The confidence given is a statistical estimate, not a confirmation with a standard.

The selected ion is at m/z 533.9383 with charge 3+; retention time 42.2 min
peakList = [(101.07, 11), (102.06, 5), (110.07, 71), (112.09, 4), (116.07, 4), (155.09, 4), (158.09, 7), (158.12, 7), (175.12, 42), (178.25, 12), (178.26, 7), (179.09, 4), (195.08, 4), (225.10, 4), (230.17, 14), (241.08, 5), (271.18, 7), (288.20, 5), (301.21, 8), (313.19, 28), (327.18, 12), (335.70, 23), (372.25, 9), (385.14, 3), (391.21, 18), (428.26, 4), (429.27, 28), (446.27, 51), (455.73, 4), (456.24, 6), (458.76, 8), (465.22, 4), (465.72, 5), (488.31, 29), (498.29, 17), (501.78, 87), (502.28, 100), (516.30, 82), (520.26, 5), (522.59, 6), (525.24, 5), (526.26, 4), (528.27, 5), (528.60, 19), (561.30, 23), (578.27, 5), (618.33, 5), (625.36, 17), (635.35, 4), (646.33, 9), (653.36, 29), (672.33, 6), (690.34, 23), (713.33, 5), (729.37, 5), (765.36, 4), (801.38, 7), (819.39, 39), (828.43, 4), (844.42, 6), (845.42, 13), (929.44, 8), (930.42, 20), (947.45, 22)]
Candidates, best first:
- [+229.1629]-AAGSHQEEN[+0.9840]GTLR | 0.99
Elemental formula: C62[13C]4H107N20[15N]O25 | Calculated mass: 1598.7852 Da | Error: +4.9 ppm | Matched intensity: 62% | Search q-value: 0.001 | Precursor neutral mass: 1598.793 Da
Fragment assignments: 175.12 = y1, 288.20 = y2, 446.27 = y4, 561.30 = y5, 690.34 = y6, 819.39 = y7, 947.45 = y8, 301.21 = b1, 372.25 = b2, 429.27 = b3, 516.30 = b4, 653.36 = b5, 327.18 = b5++, 391.21 = b6++, 455.73 = b7++, 520.26 = b8++, 158.09 = y1-NH3, 271.18 = y2-NH3, 428.26 = y4-H2O, 672.33 = y6-H2O, 801.38 = y7-H2O, 929.44 = y8-H2O, 930.42 = y8-NH3, 465.22 = y8-H2O++, 498.29 = b4-H2O, 635.35 = b5-H2O, 488.31 = a4, 625.36 = a5, 528.27 = parent-NH3+++, 225.10 = internal SH, 101.07 = Imm-Q, 102.06 = Imm-E, 110.07 = Imm-H, 112.09 = Imm-R-NH3, 230.17 = tag ion

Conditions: Sample source (organism): Desulfitobacterium hafniense DCB-2. Recorded for this sample: strain: DCB-2; material: cells; extract: OFF-Gel peptide fraction; fraction: 02. Proteins were cut into peptides with trypsin. Run on Orbitrap Fusion Lumos, fragmented with HCD.